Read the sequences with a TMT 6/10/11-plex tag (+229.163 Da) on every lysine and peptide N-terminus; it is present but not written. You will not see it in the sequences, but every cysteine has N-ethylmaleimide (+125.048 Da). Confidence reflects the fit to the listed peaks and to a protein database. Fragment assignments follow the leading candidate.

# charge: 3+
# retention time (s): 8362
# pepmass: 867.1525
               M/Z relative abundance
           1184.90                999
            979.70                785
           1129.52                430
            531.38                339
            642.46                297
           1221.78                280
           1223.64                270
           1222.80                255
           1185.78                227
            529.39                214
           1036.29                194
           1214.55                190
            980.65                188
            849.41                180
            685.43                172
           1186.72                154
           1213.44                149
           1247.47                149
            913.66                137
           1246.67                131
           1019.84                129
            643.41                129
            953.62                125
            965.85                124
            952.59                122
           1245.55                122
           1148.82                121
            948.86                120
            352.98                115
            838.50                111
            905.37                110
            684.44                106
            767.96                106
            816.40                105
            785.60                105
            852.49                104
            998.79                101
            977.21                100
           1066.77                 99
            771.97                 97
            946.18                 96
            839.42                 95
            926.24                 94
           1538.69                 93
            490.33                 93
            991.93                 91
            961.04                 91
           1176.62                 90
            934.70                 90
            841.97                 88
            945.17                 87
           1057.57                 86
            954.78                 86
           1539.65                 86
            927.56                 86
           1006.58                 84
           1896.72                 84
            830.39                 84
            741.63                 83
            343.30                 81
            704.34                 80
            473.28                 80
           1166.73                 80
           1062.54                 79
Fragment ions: [(704.34, "y(4)+"), (352.98, "y(4)++"), (531.38, "y(7)++"), (1176.62, "y(8)+"), (1247.47, "y(9)+"), (767.96, "y(11)++"), (979.70, "y(15)++"), (1036.29, "y(16)++"), (1129.52, "y(17)++"), (343.30, "b(1)+"), (529.39, "b(2)+"), (642.46, "b(3)+"), (838.50, "b(5)+"), (952.59, "b(6)+"), (1166.73, "b(8)+"), (1538.69, "b(11)+"), (948.86, "b(14)++"), (1184.90, "b(16)++"), (1213.44, "b(17)++"), (934.70, "b(6)-H2O+"), (1148.82, "b(8)-H2O+"), (643.41, "b(3)+ isotope"), (1539.65, "b(11)+ isotope")]
Likeliest peptide: LWLPVNLTWADLEDKDGR (prob. 99%)
Modifications: only the fixed ones | Theoretical neutral mass: 2598.4212 Da | Precursor error: +5.6 ppm | Explained intensity: 49% | Backbone bonds with an ion: 13 of 17 | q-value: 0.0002 | Protein's organism: Mus musculus | Observed mass: 2598.436 Da | Order not shown by the fragments: P4-V5, L12-D14, K15-D16

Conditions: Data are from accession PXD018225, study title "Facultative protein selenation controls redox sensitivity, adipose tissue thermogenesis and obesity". Species: Mus musculus. Proteins were proteolysed with trypsin. Acquired on LTQ Orbitrap Velos with CID. Low-resolution MS/MS; allow 0.5 m/z on fragment masses.